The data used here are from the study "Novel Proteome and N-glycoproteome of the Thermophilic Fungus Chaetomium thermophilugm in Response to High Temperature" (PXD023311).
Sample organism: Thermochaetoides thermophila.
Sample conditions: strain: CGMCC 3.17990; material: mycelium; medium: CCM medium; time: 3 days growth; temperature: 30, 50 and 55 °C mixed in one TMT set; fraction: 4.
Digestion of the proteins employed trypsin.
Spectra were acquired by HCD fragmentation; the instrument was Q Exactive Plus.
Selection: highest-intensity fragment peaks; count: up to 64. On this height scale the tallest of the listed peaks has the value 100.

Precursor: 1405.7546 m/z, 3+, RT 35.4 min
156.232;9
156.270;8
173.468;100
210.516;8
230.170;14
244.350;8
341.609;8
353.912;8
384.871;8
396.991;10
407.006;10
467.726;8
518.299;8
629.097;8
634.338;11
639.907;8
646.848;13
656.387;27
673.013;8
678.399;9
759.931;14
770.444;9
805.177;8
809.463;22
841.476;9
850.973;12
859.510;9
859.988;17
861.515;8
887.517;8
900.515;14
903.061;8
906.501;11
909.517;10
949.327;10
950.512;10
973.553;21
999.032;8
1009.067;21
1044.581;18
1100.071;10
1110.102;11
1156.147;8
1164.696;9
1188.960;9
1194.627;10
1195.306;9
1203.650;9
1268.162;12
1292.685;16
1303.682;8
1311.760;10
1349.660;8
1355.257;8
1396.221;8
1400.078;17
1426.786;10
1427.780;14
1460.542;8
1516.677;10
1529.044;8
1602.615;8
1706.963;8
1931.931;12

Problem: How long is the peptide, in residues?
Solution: A total of 31 residues.

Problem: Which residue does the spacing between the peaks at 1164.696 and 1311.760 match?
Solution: A residue mass of 147.068, that of phenylalanine (F), matches the observed gap of 147.064.

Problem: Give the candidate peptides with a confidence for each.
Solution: [TMT6plex]-AAFDEGK[TMT6plex]DLLVTVQAAMGEEAAIDFK[TMT6plex]ENTSK[TMT6plex]
Conf.: 99%

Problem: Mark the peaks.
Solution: 230.170 cleaved tag, 634.338 b4, 646.848 b8^2, 656.387 y7^2, 678.399 y4, 759.931 b10^2, 770.444 y9^2, 809.463 b11^2, 841.476 y11^2, 850.973 b12-18^2, 859.988 b12^2, 900.515 b13-18^2, 909.517 b13^2, 973.553 b14^2, 999.032 y14^2, 1009.067 b15^2, 1044.581 b16^2, 1100.071 y16^2, 1110.102 b17^2, 1164.696 y6, 1194.627 b19-17^2, 1292.685 b8, 1311.760 y7, 1400.078 precursor-17^3, 1426.786 y8, 1427.780 y8 M+1